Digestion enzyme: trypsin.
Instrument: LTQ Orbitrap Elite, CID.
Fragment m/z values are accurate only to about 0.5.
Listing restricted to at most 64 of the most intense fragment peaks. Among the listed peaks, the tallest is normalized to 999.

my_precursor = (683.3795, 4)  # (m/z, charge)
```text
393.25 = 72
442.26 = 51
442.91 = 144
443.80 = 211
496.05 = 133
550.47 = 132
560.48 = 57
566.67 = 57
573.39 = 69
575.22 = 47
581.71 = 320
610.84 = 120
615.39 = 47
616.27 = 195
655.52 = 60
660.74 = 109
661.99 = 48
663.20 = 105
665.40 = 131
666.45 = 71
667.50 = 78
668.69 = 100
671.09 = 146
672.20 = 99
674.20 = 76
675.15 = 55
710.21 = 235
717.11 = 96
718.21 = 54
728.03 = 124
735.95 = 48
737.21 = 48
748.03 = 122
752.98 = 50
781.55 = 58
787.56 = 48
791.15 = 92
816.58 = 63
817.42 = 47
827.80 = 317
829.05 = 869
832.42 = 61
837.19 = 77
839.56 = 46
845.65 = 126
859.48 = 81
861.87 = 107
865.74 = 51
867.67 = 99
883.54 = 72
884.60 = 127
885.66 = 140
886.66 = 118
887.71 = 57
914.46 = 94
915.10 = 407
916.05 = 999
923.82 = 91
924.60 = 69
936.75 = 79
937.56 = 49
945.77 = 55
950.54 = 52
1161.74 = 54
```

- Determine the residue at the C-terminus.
  Lysine, written K.

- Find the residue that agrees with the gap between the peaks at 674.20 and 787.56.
  Between the peaks lies a gap of 113.36, matching leucine or isoleucine (L/I), for which the residue mass is 113.08.

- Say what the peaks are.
  550.47 y(10)^2+, 674.20 b(6), 710.21 y(20)^3+, 748.03 y(21)^3+, 787.56 b(7), 791.15 y(22)^3+, 816.58 b(15)^2+, 829.05 y(23)^3+, 861.87 y(24)^3+, 885.66 y(16)-H2O^2+

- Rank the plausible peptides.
  FVNEIALVGQAFVKDPDRSVGDLLK (90%)

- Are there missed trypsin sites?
  2, on the C-terminal side of K14 and R18.

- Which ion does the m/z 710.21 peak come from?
  m/z 710.21 = y(20)^3+; the last 20 residues (ALVGQAFVKDPDRSVGDLLK), charge 3+.

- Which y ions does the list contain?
  y10, y20, y21, y22, y23 and y24.

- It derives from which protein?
  Elongation factor Ts (tsf, A0A1E7YJL2), residues 230 to 254.